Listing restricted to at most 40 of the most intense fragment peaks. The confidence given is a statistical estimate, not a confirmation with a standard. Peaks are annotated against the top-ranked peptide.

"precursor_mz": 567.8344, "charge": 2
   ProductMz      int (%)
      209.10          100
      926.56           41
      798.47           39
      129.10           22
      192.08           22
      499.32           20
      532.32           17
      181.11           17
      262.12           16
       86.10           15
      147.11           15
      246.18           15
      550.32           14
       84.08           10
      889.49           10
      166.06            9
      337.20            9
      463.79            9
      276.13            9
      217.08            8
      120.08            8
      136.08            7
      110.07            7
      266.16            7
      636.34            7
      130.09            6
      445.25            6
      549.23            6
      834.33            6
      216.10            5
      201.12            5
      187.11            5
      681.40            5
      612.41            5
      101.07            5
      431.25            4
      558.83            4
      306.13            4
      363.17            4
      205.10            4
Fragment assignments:
209.10 → b2
926.56 → y9
798.47 → y8
129.10 → y1-H2O
499.32 → y5
532.32 → y10(2+)
181.11 → a2
86.10 → imm(L/I)
147.11 → y1
246.18 → y2
84.08 → imm(K-NH3)
889.49 → b9
337.20 → b3
463.79 → y9(2+)
110.07 → imm(H)
266.16 → int(HK)
636.34 → b6
130.09 → y1-NH3
445.25 → b9(2+)
612.41 → y6
558.83 → precursor-H2O(2+)
Ranking:
* AHKGELPGVVK, 0.99
Chemical formula: C51H87N15O14
Monoisotopic mass: 1133.6557 Da
Precursor mass error: -1.3 ppm
Explained intensity: 72%
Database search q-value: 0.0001

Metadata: Conditions of this sample: organism: Synechococcus; treatment: cyanophage infection. Cleavage enzyme: trypsin. Data were collected with HCD fragmentation on Q Exactive.